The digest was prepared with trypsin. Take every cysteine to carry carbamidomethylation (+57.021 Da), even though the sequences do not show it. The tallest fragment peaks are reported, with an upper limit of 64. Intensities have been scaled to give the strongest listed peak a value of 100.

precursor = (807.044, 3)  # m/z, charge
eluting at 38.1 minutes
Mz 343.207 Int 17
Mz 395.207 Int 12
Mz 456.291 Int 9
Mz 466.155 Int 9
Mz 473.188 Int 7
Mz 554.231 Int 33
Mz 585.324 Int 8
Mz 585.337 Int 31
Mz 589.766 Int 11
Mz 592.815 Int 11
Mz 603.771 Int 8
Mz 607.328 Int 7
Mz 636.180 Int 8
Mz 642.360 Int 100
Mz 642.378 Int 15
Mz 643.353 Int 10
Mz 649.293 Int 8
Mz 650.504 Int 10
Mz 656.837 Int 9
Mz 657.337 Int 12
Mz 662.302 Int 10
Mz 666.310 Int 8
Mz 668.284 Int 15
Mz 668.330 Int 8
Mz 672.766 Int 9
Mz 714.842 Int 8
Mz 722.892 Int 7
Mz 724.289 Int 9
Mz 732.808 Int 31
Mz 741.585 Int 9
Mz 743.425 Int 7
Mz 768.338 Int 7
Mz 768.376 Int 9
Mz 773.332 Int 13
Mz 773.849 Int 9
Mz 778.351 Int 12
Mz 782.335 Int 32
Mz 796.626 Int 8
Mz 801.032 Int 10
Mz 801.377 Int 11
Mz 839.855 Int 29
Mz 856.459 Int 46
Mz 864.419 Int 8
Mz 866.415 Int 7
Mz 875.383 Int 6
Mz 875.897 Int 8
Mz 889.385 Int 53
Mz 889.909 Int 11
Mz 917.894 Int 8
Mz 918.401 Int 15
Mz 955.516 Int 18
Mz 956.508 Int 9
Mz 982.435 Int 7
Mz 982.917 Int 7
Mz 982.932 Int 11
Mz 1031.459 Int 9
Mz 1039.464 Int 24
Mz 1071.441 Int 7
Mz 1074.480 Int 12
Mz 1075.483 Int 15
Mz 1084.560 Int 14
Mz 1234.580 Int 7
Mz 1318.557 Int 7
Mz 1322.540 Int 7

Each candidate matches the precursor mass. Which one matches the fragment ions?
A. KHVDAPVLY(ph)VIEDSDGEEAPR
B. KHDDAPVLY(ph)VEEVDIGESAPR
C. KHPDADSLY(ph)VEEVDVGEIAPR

Candidate C: KHPDADSLY(ph)VEEVDVGEIAPR. Compare the matched b and y ions: 3 for A, 2 for B and 20 for C.

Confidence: 99%
Interpreted peaks: 343.207 (y3); 456.291 (y4); 473.188 (internal EEVD); 554.231 (b9++); 585.337 (y5); 603.771 (b10++); 642.360 (y6); 656.837 (y12++); 657.337 (y12++ iso1); 668.284 (b11++); 724.289 (b12-NH3++); 732.808 (b12++); 773.332 (b13-H2O++); 778.351 (y13++); 782.335 (b13++); 801.032 (p-H2O+++); 801.377 (p-NH3+++); 839.855 (b14++); 856.459 (y8); 864.419 (b8); 889.385 (b15++); 917.894 (b16++); 918.401 (b16++ iso1); 955.516 (y9); 982.435 (b17++); 982.932 (b17++ iso1); 1074.480 (b19++); 1084.560 (y10); 1318.557 (b11-NH3)